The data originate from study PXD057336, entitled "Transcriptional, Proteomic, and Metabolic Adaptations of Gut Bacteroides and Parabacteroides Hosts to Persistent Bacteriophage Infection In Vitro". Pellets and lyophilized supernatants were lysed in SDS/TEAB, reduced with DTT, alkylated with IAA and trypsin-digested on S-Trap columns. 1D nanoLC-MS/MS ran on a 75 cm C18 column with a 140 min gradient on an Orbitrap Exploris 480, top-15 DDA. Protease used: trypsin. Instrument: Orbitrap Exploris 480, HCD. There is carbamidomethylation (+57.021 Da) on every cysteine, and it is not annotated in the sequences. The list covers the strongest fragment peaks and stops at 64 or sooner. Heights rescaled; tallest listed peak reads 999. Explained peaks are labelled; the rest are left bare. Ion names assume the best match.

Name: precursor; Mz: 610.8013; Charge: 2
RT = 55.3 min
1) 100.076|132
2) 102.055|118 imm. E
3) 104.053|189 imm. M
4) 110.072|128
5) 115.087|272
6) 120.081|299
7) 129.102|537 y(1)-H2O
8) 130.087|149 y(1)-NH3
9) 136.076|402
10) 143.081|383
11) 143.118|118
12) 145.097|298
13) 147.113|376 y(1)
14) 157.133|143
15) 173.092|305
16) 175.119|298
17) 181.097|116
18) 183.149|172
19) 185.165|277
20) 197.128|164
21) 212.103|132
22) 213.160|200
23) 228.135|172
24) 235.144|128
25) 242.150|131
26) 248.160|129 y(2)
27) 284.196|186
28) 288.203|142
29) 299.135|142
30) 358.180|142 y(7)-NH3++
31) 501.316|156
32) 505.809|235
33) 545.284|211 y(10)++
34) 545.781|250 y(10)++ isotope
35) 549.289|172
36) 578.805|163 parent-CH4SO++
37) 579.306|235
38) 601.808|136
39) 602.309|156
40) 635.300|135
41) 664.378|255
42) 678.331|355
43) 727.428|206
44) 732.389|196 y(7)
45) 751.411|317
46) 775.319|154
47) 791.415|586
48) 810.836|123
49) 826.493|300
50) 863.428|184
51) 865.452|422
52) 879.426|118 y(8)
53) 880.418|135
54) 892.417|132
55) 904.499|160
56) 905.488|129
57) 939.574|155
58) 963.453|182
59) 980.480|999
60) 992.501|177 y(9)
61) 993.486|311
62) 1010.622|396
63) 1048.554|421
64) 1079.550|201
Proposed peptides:
1. MPIM(ox)NGLEATK, 90%
Chemical formula: C51H89N13O17S2
Calculated monoisotopic mass: 1219.5941 Da
Explained intensity: 19%
Bond coverage: 6 of 10
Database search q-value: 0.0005
Precursor neutral mass: 1219.588 Da
Residues whose order the peaks leave open: N5-A9
Probably co-isolated: AAVDNSYNVLR (2+, m/z 611.31): 143.081 = b(2), 175.119 = y(1), 242.150 = b(3), 288.203 = y(2), 501.316 = y(4), 664.378 = y(5), 751.411 = y(6), 865.452 = y(7), 980.480 = y(8), 1079.550 = y(9)